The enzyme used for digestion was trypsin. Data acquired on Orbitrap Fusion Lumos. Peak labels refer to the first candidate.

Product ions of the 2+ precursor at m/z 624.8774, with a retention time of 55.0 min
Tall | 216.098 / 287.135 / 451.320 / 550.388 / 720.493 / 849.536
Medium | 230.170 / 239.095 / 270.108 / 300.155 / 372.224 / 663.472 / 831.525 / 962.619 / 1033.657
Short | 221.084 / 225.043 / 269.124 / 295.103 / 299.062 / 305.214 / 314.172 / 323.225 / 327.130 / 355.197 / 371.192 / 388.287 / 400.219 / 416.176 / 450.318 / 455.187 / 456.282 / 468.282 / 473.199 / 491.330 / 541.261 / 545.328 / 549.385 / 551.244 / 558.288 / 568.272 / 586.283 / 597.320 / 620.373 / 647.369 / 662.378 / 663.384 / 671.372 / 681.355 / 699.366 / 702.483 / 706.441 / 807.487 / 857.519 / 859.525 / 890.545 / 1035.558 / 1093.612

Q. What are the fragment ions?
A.
451.320,y_1
550.388,y_2
663.472,y_3
720.493,y_4
849.536,y_5
962.619,y_6
1033.657,y_7
216.098,b_2
287.135,b_3
400.219,b_4
586.283,b_6
699.366,b_7
702.483,y_4-H2O
831.525,y_5-H2O
269.124,b_3-H2O
270.108,b_3-NH3
568.272,b_6-H2O
681.355,b_7-H2O
372.224,a_4
558.288,a_6
671.372,a_7
300.155,IEG internal
314.172,AIE internal
371.192,AIEG internal
305.214,intact tag

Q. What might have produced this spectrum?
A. SQAIEGLVK(tmtpro) (99%)

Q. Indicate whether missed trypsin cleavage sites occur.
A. None present.

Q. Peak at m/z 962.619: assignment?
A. m/z 962.619 is identified as y_6, representing the last 6 residues (IEGLVK), charge 1+.

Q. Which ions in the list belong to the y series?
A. y1, y2, y3, y4, y5, y6 and y7.

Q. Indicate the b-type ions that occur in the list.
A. b2, b3, b4, b6 and b7.